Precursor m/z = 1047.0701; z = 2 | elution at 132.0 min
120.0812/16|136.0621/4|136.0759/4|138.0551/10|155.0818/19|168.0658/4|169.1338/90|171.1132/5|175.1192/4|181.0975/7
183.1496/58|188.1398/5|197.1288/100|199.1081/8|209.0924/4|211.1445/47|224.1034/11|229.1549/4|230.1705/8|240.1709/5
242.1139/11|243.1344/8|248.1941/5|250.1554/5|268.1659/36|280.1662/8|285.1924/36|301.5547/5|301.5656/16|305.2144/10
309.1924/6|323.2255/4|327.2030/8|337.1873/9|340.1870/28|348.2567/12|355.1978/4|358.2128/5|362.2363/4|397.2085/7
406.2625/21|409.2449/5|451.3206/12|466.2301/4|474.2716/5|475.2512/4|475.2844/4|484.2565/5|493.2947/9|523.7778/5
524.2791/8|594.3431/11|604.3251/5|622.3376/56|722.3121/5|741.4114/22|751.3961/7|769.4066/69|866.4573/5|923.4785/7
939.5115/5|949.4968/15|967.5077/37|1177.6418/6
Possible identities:
1) (tmtpro)-TSEFPTPLFSGPLEPVA	weak, 60%
Peak assignments:
120.0812: imm(F)
171.1132: y2-H2O
224.1034: int SGP-H2O
242.1139: int SGP
268.1659: y3-H2O
305.2144: tag ion
340.1870: int PLE
355.1978: int SGPL
358.2128: int PLF
397.2085: y4-H2O
406.2625: b1
409.2449: int PTPL
475.2844: b2-H2O
493.2947: b2
594.3431: a3
604.3251: b3-H2O
622.3376: b3
741.4114: a4
751.3961: b4-H2O
769.4066: b4
866.4573: b5
939.5115: a6
949.4968: b6-H2O
967.5077: b6
1177.6418: b8

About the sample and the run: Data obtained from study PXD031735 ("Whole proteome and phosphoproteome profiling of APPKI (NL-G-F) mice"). Organism(s): Mus musculus. Sample conditions: material: brain. Protease: trypsin. MS instrument: Q Exactive HF | fragmentation: HCD.